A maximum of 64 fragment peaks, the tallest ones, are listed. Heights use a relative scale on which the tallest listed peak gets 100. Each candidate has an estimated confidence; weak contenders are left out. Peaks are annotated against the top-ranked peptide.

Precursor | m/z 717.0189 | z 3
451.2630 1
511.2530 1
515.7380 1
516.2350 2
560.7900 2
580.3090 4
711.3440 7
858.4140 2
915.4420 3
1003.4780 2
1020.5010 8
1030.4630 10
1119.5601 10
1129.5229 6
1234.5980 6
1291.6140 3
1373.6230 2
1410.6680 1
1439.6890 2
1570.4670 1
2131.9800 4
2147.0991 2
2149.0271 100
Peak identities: {"451.2630": "y3", "515.7380": "y8++", "580.3090": "y4", "711.3440": "y5", "858.4140": "y6", "915.4420": "y7", "1003.4780": "b8-NH3", "1020.5010": "b8", "1030.4630": "y8", "1119.5601": "b9", "1129.5229": "y9", "1234.5980": "b10", "1291.6140": "b11", "1373.6230": "y11", "2149.0271": "precursor"}
Rank 1: KKEYLNEDVN(deam)GFMEYLR
Estimated confidence: very high
Calculated mass: 2148.0198 Da
Mass error: +7.0 ppm
Intensity explained: 92%
From protein: Zinc finger CCHC domain-containing protein 9 (ZCCHC9, Q8N567)
Protein positions: 64-80
Observed mass: 2148.035 Da

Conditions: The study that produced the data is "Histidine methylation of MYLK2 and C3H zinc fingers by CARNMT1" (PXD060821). The study's record names Caenorhabditis elegans and Homo sapiens. Conditions of this sample: strain: Flp-In T-REx 293 (HEK293-derived). Proteolysis was carried out with trypsin. Run on timsTOF Pro.